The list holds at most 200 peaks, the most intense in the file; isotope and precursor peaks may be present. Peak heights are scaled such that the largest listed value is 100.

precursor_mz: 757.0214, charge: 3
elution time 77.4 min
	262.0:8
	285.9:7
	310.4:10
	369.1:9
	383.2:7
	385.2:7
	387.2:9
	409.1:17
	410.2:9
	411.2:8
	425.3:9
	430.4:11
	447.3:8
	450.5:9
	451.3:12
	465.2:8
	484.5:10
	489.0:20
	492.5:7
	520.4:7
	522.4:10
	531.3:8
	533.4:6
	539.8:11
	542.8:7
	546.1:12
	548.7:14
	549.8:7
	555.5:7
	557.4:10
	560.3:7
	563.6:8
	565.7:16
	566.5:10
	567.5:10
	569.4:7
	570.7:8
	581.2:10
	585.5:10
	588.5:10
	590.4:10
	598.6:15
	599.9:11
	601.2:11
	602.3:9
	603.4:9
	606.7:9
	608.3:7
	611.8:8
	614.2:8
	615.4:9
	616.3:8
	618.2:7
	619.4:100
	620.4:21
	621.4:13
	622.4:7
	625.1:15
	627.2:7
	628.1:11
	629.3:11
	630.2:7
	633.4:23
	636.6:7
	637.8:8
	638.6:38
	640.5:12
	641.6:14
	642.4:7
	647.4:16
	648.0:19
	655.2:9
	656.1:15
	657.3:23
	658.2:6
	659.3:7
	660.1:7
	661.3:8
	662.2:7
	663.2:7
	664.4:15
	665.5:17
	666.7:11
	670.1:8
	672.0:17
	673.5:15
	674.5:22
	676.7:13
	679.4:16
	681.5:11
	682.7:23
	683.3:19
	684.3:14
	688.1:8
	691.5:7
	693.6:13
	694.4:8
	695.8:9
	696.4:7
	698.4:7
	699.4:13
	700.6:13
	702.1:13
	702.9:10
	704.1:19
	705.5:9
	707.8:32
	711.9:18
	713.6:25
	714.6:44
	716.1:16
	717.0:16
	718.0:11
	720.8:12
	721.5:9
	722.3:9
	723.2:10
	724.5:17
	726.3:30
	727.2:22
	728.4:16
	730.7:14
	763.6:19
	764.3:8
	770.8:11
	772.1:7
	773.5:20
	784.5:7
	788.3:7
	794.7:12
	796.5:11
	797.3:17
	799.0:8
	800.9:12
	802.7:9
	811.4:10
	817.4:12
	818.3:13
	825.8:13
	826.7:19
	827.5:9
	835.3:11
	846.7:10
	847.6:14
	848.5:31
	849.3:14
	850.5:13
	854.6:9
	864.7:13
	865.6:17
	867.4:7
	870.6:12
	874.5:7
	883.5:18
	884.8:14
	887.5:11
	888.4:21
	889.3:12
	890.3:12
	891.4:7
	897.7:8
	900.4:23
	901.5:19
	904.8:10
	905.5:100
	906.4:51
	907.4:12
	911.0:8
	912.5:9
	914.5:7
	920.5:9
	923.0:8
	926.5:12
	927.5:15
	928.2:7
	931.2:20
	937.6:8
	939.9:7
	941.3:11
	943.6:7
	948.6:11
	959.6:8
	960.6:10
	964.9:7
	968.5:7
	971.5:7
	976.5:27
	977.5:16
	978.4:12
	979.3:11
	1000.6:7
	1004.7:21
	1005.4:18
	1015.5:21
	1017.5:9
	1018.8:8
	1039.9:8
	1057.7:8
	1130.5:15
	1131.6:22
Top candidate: TAAGNSK(+43.01)QVDDYAGNDPIFSR
Posterior probability: 65%
Could also be: (+43.01)-TAAGNSKQVDDYAGNDPIFSR - 15%; other - 20%
Peaks accounted for (first sequence): 522.4 [y4+], 619.4 [y5+], 620.4 [y5+ iso1], 638.6 [b12-H2O++], 647.4 [b12++], 799.0 [y14++], 848.5 [y7+], 849.3 [y7+ iso1], 874.5 [b17++], 900.4 [b9+], 905.5 [y8+], 906.4 [y8+ iso1], 931.2 [b18++], 976.5 [y9+], 977.5 [y9+ iso1], 1015.5 [b10+], 1130.5 [b11+]

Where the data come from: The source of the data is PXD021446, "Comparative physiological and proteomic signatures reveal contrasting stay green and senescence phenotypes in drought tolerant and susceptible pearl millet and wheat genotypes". Species listed for the study: Triticum aestivum and [Pennisetum] glaucum subsp. monodii. The sample: extract: total protein, SDS-PAGE pre-fractionated, in-gel tryptic digest. Digestion: trypsin. These are CID spectra acquired on LTQ Orbitrap Elite. Fragment masses are of low resolution, good to about 0.5 m/z.